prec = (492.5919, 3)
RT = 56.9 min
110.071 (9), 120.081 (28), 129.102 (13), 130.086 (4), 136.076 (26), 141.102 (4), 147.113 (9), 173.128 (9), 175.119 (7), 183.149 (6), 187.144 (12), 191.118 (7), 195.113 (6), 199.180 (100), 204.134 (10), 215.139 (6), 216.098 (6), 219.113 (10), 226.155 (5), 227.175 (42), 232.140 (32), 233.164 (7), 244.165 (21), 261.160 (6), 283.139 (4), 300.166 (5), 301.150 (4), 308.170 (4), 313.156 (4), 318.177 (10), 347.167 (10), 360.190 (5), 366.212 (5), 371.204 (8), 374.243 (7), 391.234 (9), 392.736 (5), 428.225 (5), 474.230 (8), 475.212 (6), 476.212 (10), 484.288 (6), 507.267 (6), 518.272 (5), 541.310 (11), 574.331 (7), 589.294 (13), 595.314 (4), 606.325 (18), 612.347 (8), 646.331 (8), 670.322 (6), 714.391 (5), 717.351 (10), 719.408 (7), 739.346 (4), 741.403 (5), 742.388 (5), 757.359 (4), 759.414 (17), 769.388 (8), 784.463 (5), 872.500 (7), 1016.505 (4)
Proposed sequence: LGHAQYSLSQFPK
Chance of being right: 99%
Modifications: none | Formula: C68H102N18O19 | Monoisotopic mass: 1474.7569 Da | Mass error: -2.0 ppm | Backbone bonds with an ion: 7 of 12 | Organism: Phaffia rhodozyma | Residues the ladder does not order: L1-H3, A4-Q5, Y6-S7, S9-Q10
Peak assignments:
110.071 (9) (immonium H), 120.081 (28) (immonium F), 129.102 (13) (y1-H2O), 130.086 (4) (y1-NH3), 136.076 (26) (immonium Y), 141.102 (4) (none), 147.113 (9) (y1), 173.128 (9) (none), 175.119 (7) (none), 183.149 (6) (none), 187.144 (12) (none), 191.118 (7) (none), 195.113 (6) (none), 199.180 (100) (none), 204.134 (10) (none), 215.139 (6) (none), 216.098 (6) (none), 219.113 (10) (none), 226.155 (5) (y2-H2O), 227.175 (42) (none), 232.140 (32) (none), 233.164 (7) (none), 244.165 (21) (y2), 261.160 (6) (none), 283.139 (4) (none), 300.166 (5) (none), 301.150 (4) (none), 308.170 (4) (b3), 313.156 (4) (none), 318.177 (10) (none), 347.167 (10) (none), 360.190 (5) (none), 366.212 (5) (none), 371.204 (8) (none), 374.243 (7) (none), 391.234 (9) (y3), 392.736 (5) (none), 428.225 (5) (none), 474.230 (8) (none), 475.212 (6) (none), 476.212 (10) (none), 484.288 (6) (none), 507.267 (6) (b5), 518.272 (5) (none), 541.310 (11) (none), 574.331 (7) (none), 589.294 (13) (y5-NH3), 595.314 (4) (none), 606.325 (18) (y5), 612.347 (8) (none), 646.331 (8) (none), 670.322 (6) (none), 714.391 (5) (none), 717.351 (10) (none), 719.408 (7) (y6), 739.346 (4) (b7-H2O), 741.403 (5) (none), 742.388 (5) (none), 757.359 (4) (b7), 759.414 (17) (none), 769.388 (8) (none), 784.463 (5) (none), 872.500 (7) (none), 1016.505 (4) (none)

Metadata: Biological source: Phaffia rhodozyma. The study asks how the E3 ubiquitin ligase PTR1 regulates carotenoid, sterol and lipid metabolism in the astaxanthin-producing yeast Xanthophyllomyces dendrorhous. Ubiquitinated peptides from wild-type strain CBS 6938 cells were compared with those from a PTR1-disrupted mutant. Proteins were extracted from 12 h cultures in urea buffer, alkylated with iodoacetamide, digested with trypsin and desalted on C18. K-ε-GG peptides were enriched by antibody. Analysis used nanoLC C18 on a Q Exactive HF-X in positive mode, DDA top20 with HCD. Experimental condition: strain: CBS 6938; material: cells; time: 12 h culture; extract: K-ε-GG ubiquitin remnant peptide enrichment. For digestion, trypsin was used. Mass spectrometer: Q Exactive HF-X. Fragmentation method: HCD.